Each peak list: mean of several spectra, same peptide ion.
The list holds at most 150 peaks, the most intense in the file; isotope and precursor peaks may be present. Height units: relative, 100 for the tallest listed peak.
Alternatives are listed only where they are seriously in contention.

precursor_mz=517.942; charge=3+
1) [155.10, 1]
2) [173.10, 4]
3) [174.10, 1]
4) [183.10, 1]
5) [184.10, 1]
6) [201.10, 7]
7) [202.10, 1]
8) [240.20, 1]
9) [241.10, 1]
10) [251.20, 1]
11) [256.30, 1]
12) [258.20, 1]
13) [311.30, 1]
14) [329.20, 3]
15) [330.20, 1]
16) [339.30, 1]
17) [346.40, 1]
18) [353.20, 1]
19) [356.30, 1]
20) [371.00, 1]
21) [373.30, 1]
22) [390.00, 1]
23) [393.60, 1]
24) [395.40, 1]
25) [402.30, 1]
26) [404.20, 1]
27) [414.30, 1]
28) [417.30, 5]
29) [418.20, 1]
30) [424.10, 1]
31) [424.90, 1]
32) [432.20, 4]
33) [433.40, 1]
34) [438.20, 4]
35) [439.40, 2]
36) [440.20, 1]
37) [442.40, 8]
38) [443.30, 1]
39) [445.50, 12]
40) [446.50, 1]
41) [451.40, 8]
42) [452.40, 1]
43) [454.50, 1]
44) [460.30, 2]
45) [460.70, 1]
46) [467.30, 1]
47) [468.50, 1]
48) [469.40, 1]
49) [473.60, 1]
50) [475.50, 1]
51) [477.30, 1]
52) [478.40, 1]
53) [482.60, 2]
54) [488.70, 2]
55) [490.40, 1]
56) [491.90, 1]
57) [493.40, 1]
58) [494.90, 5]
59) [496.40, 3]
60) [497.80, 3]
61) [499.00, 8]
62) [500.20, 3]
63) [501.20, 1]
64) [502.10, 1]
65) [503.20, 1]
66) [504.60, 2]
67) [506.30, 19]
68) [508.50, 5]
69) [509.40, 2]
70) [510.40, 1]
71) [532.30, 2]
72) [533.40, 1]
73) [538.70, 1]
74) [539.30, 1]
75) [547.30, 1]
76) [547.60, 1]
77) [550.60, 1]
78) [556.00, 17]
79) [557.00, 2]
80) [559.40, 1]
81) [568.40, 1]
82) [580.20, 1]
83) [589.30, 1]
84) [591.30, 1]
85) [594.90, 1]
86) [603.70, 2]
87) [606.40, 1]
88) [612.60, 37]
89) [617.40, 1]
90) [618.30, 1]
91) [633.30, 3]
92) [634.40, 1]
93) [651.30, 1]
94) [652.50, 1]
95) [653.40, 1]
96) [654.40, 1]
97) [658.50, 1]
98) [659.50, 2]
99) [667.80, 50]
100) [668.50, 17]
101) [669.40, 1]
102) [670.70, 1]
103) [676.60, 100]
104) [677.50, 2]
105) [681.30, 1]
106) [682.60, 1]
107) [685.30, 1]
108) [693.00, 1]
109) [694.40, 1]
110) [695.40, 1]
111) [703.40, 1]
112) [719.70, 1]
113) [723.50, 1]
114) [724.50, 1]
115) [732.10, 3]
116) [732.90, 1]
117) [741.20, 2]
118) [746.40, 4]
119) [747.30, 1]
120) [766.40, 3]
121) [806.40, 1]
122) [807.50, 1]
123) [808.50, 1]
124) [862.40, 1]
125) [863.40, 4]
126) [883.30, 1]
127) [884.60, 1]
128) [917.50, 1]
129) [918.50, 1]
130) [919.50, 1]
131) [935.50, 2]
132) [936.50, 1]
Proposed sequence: AEQLNLHLTDAQAK, almost certain
Mods: none
Molecular formula: C66H110N20O23
Calculated monoisotopic mass: 1550.8053 Da
Explained intensity: 57%
Bonds covered: 10 of 13
Organism: Schizosaccharomyces pombe
Order taken from the database: L6-H7, A11-Q12, A13-K14
Fragment annotation: 676.60 y12++, 667.80 b12++, 612.60 y11++, 556.00 y10++, 451.40 b8-H2O++ or y12+++, 499.00 y9++, 417.30 y4+, 746.40 y7+, 173.10 a2+, 633.30 y6+, 460.30 b8++, 532.30 y5+, 741.20 y13++, 634.40 y6+ iso1, 747.30 y7+ iso1, 418.20 y4+ iso1, 533.40 y5+ iso1

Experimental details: Sample origin: Schizosaccharomyces pombe. Precursor fragmentation: CID. The fragment scans are low resolution (about ±0.5 m/z).